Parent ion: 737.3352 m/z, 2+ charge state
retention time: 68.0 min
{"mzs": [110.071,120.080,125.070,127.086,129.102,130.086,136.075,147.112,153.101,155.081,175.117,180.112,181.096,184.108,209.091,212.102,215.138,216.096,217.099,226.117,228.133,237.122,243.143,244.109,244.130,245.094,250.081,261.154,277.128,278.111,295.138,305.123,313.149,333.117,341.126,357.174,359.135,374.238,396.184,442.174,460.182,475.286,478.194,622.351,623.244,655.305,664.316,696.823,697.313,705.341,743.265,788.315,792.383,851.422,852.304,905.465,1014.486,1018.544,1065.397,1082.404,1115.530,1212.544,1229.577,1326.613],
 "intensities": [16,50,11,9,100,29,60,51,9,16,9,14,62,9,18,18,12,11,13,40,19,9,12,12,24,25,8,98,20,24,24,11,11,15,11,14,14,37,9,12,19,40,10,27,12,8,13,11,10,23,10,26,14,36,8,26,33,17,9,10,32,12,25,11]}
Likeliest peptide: M[Oxidation]PNTYNDFTLNK (confidence 0.99)
Theoretical neutral mass: 1472.6606 Da
Error: -3.2 ppm
Intensity explained: 73%
Fragment assignments: 147.112 -> y1; 261.154 -> y2; 374.238 -> y3; 475.286 -> y4; 622.351 -> y5; 851.422 -> y7; 1014.486 -> y8; 1115.530 -> y9; 1229.577 -> y10; 1326.613 -> y11; 245.094 -> b2; 359.135 -> b3; 460.182 -> b4; 623.244 -> b5; 852.304 -> b7; 129.102 -> y1-H2O; 130.086 -> y1-NH3; 243.143 -> y2-H2O; 244.130 -> y2-NH3; 1212.544 -> y10-NH3; 655.305 -> y11-NH3^2; 181.096 -> b2-CH4SO; 295.138 -> b3-CH4SO; 341.126 -> b3-H2O; 396.184 -> b4-CH4SO; 442.174 -> b4-H2O; 788.315 -> b7-CH4SO; 217.099 -> a2; 184.108 -> int. PN-CO; 212.102 -> int. PN; 215.138 -> int. TL; 216.096 -> int. NT; 228.133 -> int. LN; 278.111 -> int. YN; 313.149 -> int. PNT; 478.194 -> int. NDFT; 120.080 -> immonium F; 136.075 -> immonium Y

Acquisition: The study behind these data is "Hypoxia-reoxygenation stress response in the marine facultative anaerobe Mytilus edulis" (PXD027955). Species: Mytilus edulis. Sample details: material: digestive gland mitochondria; extract: phosphoprotein enrichment; treatment: normoxic control. Digested with trypsin. The instrument in this experiment was Q Exactive.